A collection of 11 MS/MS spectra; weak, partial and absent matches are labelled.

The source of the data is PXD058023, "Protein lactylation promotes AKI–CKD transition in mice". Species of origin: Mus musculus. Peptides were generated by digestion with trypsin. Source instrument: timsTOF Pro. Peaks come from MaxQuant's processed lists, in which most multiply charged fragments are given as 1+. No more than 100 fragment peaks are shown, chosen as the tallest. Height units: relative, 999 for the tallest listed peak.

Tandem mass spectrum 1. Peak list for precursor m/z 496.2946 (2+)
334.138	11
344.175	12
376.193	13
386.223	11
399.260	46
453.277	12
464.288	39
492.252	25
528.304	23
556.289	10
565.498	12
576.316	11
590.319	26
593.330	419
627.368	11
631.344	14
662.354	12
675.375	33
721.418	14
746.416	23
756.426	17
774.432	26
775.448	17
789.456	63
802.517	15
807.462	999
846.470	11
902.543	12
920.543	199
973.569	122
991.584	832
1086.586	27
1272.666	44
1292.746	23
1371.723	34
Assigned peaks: {"y4": 464.288, "y5 +E": 593.330, "y6 +K(hib)": 807.462, "y7 +L": 920.543, "b3 +ALK(hib)": 399.260, "b4 +E": 528.304, "b5 +F": 675.375, "y6-H2O": 789.456, "y7-H2O": 902.543, "b6-H2O": 756.426, "p": 991.584, "internal K(hib)EFV": 590.319}
Proposed peptide: ALK(hib)EFVAK (90%)
Calculated mass: 990.5750 Da | Share of listed intensity explained: 84%

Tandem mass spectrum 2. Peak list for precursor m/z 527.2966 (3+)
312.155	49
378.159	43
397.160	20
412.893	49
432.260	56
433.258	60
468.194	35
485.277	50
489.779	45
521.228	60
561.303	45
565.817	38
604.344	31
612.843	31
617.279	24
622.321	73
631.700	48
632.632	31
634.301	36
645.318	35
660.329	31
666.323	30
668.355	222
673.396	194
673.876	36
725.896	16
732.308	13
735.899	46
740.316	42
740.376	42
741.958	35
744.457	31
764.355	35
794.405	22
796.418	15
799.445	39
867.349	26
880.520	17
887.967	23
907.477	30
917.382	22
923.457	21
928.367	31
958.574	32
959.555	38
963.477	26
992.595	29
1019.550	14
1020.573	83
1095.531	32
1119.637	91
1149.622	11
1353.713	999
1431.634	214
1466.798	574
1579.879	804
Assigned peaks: {"y4": 432.260, "y6 +LQ": 673.396, "y8 +AK(hib)": 958.574, "y10(2+) +EH": 612.843, "y11 +E": 1353.713, "y12 +L": 1466.798, "b5": 622.321, "b7 +AK(hib)": 907.477, "b8 +L": 1020.573, "y11-H2O(2+)": 668.355, "b9-H2O(2+)": 565.817, "p": 1579.879}
Proposed peptide: LLEEHAK(hib)LQASVR (90%)
Calculated mass: 1578.8730 Da | Share of listed intensity explained: 65%

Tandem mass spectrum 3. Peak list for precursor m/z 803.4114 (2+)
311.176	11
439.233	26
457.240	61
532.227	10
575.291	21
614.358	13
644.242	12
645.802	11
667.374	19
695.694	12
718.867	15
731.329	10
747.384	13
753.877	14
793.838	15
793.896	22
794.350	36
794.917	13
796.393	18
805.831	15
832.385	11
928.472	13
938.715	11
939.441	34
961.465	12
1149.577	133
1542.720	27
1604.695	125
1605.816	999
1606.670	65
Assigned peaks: {"y6": 939.441, "y8 +PI": 1149.577, "y8(2+)": 575.291, "y12(2+)": 753.877, "b5": 457.240, "b7 +PI": 667.374, "b4-H2O": 311.176, "b5-H2O": 439.233, "p": 1605.816}
Proposed peptide: VAGTQPITC(cam)K(hib)WMK (30%); else anything else (70%)

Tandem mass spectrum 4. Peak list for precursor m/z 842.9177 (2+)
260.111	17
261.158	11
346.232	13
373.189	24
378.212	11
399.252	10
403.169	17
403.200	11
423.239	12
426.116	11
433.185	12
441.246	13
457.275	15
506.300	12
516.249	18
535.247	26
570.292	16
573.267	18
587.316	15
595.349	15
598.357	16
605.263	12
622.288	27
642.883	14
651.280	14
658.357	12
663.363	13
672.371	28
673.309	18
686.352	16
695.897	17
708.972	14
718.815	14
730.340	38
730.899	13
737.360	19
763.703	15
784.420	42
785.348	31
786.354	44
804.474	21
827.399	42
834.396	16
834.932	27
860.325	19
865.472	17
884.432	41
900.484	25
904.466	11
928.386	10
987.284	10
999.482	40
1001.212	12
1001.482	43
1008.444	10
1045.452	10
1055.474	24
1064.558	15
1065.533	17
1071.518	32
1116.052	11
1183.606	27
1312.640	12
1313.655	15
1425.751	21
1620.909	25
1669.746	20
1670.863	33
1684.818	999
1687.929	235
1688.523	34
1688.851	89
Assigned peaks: {"y4": 535.247, "y5 +S": 622.288, "y6 +Y": 785.348, "y7 +K(hib)": 999.482, "y9 +LA": 1183.606, "y10 +E": 1312.640, "b2 +VC(cam)": 260.111, "b3 +L": 373.189, "b6 +ELA": 686.352, "b7 +K(hib)": 900.484, "y5-NH3": 605.263, "a6": 658.357, "p-NH3(2+)": 834.396, "p": 1684.818}
Proposed peptide: VC(cam)LELAK(hib)YSQEMK (40%); else anything else (60%)

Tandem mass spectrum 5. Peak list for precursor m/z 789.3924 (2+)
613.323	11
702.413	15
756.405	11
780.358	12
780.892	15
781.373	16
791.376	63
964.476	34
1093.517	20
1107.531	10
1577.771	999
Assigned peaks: {"y5": 702.413, "y7 +DM(ox)": 964.476, "y8 +E": 1093.517, "b5": 613.323}
Proposed peptide: IQELEDM(ox)LAK(hib)ER with an M+1 precursor (20%); else IQ(deam)ELEDM(ox)LAK(hib)ER (20%); else anything else (60%)
Either deamidation, or the instrument picked a heavier isotope.

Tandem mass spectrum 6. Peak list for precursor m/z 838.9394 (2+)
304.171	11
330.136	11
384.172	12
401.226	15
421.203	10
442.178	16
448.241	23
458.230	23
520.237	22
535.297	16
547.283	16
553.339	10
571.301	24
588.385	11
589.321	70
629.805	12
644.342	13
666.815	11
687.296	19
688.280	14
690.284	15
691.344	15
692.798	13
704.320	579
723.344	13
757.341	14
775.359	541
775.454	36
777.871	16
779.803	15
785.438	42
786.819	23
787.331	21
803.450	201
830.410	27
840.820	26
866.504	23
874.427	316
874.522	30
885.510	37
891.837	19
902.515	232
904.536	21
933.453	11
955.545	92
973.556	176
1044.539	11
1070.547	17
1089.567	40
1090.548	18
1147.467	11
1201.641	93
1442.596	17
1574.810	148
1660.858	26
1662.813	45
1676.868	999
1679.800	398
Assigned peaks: {"y4": 520.237, "y6 +PS": 704.320, "y7 +A": 775.359, "y8 +V": 874.427, "y10 +LK(hib)": 1201.641, "b6": 589.321, "b7 +K(hib)": 803.450, "b8 +V": 902.515, "b9 +A": 973.556, "y6-NH3": 687.296, "y7-H2O": 757.341, "y9-H2O": 1070.547, "b7-H2O": 785.438, "b9-H2O": 955.545, "a7": 775.454, "a8": 874.522, "p": 1676.868}
Proposed peptide: STSSLLK(hib)VAPSSEER (40%); else anything else (60%)

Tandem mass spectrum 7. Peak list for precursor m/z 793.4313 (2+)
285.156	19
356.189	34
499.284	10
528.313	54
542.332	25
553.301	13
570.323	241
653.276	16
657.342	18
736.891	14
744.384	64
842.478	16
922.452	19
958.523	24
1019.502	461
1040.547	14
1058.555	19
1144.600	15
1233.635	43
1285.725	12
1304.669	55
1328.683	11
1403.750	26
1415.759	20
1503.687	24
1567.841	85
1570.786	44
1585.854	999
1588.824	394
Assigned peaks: {"y5": 528.313, "y7 +SE": 744.384, "y8 +K(hib)": 958.523, "y9 +W": 1144.600, "y12 +LGT": 1415.759, "y13(2+) +G": 736.891, "b7": 842.478, "b9 +SE": 1058.555, "b9-H2O": 1040.547, "p": 1585.854}
Proposed peptide: IGLGTWK(hib)SEPGQVK (40%); else anything else (60%)

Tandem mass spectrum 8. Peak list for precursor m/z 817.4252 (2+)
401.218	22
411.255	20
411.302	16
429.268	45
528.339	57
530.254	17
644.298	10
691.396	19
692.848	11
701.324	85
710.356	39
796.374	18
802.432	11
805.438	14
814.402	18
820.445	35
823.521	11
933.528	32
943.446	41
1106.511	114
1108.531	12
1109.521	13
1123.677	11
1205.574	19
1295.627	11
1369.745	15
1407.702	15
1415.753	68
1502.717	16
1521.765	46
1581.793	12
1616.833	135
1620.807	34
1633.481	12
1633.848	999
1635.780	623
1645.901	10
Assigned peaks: {"y3 +PER": 401.218, "y4 +E": 530.254, "y5 +N": 644.298, "y6 +G": 701.324, "y7 +L": 814.402, "y8 +E": 943.446, "y9 +Y": 1106.511, "y10 +V": 1205.574, "y11(2+) +K(hib)": 710.356, "b3 +ITK(hib)": 429.268, "b4 +V": 528.339, "b5 +Y": 691.396, "b6 +E": 820.445, "b7 +L": 933.528, "b3-H2O": 411.255, "b6-H2O": 802.432, "p": 1633.848}
Proposed peptide: ITK(hib)VYELGNEPER (90%)
Calculated mass: 1632.8359 Da | Share of listed intensity explained: 59%

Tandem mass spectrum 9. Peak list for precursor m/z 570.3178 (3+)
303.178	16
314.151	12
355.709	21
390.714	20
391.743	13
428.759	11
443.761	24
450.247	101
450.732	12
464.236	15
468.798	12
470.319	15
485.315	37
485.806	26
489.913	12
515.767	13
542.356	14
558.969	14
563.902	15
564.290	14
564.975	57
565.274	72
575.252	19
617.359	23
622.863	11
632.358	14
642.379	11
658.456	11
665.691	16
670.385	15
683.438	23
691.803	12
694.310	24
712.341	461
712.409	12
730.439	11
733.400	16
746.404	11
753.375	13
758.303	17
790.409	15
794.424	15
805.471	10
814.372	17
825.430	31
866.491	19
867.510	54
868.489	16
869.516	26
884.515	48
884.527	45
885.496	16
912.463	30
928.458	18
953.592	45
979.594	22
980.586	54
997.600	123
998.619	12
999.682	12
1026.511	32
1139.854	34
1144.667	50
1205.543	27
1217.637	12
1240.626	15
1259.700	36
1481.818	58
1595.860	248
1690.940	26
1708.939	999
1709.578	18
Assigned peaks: {"y2 +QR": 303.178, "y3 +F": 450.247, "y4 +D": 565.274, "y5 +F": 712.341, "y6 +L": 825.430, "y7 +S": 912.463, "y8 +N": 1026.511, "y9 +K(hib)": 1240.626, "y11 +KL": 1481.818, "y12 +N": 1595.860, "b5": 683.438, "b7 +NS": 884.515, "b8 +L": 997.600, "b9 +F": 1144.667, "b10 +D": 1259.700, "b7-NH3": 867.510, "b8-H2O": 979.594, "b8-NH3": 980.586, "p": 1708.939}
Proposed peptide: INKLK(hib)NSLFDFQR (75%); else INK(hib)LKNSLFDFQR (15%)
The fragments leave the site open.

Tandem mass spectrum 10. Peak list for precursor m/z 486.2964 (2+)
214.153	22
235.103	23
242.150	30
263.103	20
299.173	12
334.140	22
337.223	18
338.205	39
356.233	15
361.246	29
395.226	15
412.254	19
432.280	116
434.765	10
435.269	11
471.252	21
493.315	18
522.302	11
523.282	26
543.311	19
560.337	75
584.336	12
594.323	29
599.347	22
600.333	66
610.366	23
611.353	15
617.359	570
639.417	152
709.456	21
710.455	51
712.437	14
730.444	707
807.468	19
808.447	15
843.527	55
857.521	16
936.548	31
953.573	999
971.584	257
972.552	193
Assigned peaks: {"y2 +K(hib)K": 361.246, "y3 +A": 432.280, "y4 +Q": 560.337, "y5 +G": 617.359, "y6 +L": 730.444, "y7 +I": 843.527, "b2 +QI": 242.150, "b4 +LG": 412.254, "b6 +QA": 611.353, "y4-NH3": 543.311, "y5-NH3": 600.333, "b3-H2O": 337.223, "b3-NH3": 338.205, "b4-NH3": 395.226, "b5-H2O": 522.302, "b5-NH3": 523.282, "b6-NH3": 594.323, "b7-H2O": 807.468, "b7-NH3": 808.447, "a2": 214.153, "p": 971.584, "internal LGQ": 299.173, "internal GQAK(hib)": 471.252}
Proposed peptide: QILGQAK(hib)K (90%)
Calculated mass: 970.5811 Da | Share of listed intensity explained: 57%

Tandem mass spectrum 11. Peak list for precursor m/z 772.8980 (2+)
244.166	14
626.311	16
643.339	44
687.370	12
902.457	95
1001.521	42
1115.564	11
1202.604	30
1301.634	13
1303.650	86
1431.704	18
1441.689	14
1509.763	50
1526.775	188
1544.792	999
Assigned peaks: {"y2 +PK": 244.166, "y5 +K(hib)ND": 687.370, "y7 +TN": 902.457, "y8 +V": 1001.521, "y9 +N": 1115.564, "y10 +S": 1202.604, "y11 +T": 1303.650, "y12 +Q": 1431.704, "b6": 643.339, "b11": 1301.634, "b6-NH3": 626.311, "p": 1544.792}
Proposed peptide: IQTSNVTNK(hib)NDPK (90%)
Calculated mass: 1543.7842 Da | Share of listed intensity explained: 85%